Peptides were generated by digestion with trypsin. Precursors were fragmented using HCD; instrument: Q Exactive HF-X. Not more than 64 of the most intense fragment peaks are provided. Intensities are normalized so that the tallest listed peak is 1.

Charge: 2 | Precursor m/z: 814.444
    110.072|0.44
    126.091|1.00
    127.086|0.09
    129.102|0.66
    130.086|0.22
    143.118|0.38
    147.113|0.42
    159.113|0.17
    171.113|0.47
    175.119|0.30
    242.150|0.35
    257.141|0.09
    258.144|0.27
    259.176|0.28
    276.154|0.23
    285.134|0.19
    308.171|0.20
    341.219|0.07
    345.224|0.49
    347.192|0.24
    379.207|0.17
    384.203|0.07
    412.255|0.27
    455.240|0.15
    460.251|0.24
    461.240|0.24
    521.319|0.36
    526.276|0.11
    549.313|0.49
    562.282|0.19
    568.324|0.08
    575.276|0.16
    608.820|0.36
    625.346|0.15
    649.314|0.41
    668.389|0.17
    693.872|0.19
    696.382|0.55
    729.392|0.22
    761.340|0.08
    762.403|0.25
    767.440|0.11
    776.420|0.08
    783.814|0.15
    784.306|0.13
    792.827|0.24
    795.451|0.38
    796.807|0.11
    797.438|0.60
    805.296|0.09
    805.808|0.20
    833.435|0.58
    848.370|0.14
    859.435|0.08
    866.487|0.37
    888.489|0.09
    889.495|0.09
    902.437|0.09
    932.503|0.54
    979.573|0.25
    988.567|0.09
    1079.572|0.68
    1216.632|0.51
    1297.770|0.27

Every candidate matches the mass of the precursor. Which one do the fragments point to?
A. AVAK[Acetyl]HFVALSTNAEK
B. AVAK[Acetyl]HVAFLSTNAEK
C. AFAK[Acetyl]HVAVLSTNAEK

Best fit: A
b and y ions that find a matching peak: 22 for A, 19 for B and 12 for C.

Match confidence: very strong
Ion assignments:
* 110.07 = H immonium
* 126.09 = K(ac)-17 immonium
* 129.10 = y1-18
* 130.09 = y1-17
* 143.12 = a2
* 147.11 = y1
* 171.11 = b2
* 242.15 = b3
* 257.14 = internal HF-28
* 258.14 = y2-18
* 276.15 = y2
* 285.13 = internal HF
* 308.17 = internal K[Acetyl]H
* 341.22 = internal VAK[Acetyl]
* 347.19 = y3
* 379.21 = internal AK[Acetyl]H
* 384.20 = internal HFV
* 412.26 = b4
* 455.24 = internal K[Acetyl]HF
* 461.24 = y4
* 521.32 = a5
* 526.28 = internal AK[Acetyl]HF
* 549.31 = b5
* 562.28 = y5
* 608.82 = y11^2
* 649.31 = y6
* 668.39 = a6
* 693.87 = y12^2
* 696.38 = b6
* 729.39 = y13^2
* 762.40 = y7
* 795.45 = b7
* 833.44 = y8
* 866.49 = b8
* 932.50 = y9
* 979.57 = b9
* 1079.57 = y10
* 1216.63 = y11